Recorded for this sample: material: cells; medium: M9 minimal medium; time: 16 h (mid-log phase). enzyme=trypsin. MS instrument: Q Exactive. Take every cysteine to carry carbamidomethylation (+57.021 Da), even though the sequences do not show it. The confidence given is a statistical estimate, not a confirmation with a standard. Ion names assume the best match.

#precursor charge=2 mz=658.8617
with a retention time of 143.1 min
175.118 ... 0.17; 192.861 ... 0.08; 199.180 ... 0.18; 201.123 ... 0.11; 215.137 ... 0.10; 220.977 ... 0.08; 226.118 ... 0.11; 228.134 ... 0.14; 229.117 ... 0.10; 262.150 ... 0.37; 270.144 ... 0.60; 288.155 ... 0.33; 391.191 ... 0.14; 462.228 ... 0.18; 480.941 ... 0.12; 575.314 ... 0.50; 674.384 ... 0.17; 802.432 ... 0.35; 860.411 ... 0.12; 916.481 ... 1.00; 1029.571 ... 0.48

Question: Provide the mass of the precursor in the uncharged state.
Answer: That works out to 1315.709 Da: (m/z − 1.00728) × 2.

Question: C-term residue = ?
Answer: Arginine, R.

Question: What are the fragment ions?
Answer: y1 at 175.12, internal SI at 201.12, internal IN at 228.13, y2 at 262.15, b3-H2O at 270.14, b3 at 288.16, y3 at 391.19, y4 at 462.23, y5 at 575.31, y6 at 674.38, y7 at 802.43, y8 at 916.48, y9 at 1029.57

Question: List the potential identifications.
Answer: SSIINQVLAESR, 0.99

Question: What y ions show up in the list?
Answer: y1, y2, y3, y4, y5, y6, y7, y8 and y9.

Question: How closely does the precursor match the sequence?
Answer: Expected m/z 658.8621; deviation -0.6 ppm.